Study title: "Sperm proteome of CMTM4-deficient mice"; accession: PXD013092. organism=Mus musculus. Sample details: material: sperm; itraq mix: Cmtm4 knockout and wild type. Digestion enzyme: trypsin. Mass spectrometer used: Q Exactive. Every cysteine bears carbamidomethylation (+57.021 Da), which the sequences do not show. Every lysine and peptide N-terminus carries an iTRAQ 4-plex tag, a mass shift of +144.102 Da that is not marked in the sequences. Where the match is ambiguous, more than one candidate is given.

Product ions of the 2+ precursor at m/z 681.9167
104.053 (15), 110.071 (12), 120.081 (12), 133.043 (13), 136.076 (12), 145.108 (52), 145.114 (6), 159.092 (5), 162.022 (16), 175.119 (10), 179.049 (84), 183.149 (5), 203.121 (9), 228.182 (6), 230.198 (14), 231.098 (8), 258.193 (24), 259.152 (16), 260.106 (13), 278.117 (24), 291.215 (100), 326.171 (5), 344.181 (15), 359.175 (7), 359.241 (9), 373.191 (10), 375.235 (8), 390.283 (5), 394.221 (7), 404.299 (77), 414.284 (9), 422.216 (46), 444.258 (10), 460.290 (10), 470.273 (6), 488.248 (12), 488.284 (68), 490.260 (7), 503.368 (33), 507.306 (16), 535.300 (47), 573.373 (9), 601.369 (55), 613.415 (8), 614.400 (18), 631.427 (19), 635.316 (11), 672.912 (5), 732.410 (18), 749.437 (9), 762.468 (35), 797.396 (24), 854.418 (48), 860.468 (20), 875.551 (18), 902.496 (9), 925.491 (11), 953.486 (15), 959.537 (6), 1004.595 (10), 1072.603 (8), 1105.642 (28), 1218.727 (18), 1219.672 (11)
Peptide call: ITELMQVLK
ID confidence: firm
Modified residues: only the fixed ones | Formula: C56[13C]6H111N13[15N]2O16S | Calculated mass: 1361.8196 Da | Intensity explained: 56% | Protein: ATP-binding cassette sub-family D member 3 (Abcd3, P55096) | Residues whose order the peaks leave open: none
Annotation:
y1 291.215
y2 404.299
b3 488.284
b4 601.369
cleaved tag 145.108
y5 762.468
y3 503.368
y8 1105.642
b1 258.193
b6 860.468
y4 631.427
y4-NH3 614.400
b5 732.410
y6 875.551
int(TEL) 344.181
M immonium 104.053
a1 230.198
int(MQ) 260.106
a3 460.290
int(LMQ) 373.191
y7 1004.595
b2 359.241
a4 573.373
y4-H2O 613.415
int(TE) 231.098
int(MQV) 359.175
b7 959.537
b3-H2O 470.273
parent-H2O²⁺ 672.912
int(TEL-H2O) 326.171